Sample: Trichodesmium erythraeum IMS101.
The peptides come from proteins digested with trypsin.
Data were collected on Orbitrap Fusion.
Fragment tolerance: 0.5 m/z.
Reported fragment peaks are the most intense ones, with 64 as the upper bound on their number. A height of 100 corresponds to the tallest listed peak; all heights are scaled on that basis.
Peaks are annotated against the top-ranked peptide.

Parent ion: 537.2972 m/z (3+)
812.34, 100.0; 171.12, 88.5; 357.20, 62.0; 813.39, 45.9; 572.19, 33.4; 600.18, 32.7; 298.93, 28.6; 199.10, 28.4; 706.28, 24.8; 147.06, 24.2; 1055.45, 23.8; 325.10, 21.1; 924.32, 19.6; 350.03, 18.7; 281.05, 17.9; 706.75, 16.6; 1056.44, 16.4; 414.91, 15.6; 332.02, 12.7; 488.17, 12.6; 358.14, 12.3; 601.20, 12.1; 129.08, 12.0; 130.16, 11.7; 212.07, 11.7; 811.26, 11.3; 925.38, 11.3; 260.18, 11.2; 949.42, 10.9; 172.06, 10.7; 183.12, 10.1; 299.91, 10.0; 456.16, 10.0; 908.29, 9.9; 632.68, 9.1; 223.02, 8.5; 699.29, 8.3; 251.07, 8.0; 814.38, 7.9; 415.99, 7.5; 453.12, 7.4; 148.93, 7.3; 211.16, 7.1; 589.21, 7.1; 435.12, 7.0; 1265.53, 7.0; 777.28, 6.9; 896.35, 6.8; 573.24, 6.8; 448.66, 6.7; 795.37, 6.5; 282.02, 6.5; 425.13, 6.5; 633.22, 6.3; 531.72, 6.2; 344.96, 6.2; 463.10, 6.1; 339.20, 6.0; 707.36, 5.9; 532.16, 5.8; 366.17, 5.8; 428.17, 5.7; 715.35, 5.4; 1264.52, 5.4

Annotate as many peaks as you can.
y7 = 812.34; a2 = 171.12; y3 = 357.20; y7 M+1 = 813.39; b2 = 199.10; y12++ = 706.28; y1 = 147.06; y4 = 488.17; y3 M+1 = 358.14; y1-H2O = 129.08; y2 = 260.18; y8 = 949.42; y11++ = 632.68; y10++ = 589.21; b8++ = 448.66; y7-NH3 = 795.37; y9++ = 531.72; y3-H2O = 339.20; y6 = 715.35; y11 = 1264.52

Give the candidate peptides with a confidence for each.
VVFSDLHPNIMPLK
Confidence: 99%
Competing matches: none found

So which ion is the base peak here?
Ion: y7. m/z: 812.34. Corresponds to the last 7 residues (PNIMPLK), charge 1+.

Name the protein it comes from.
Methyltransferase small domain-containing protein (Tery_4387, Q10WJ8), residues 106 to 119.

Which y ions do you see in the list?
y1, y2, y3, y4, y6, y7, y8, y9, y10, y11 and y12.

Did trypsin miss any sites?
There are none.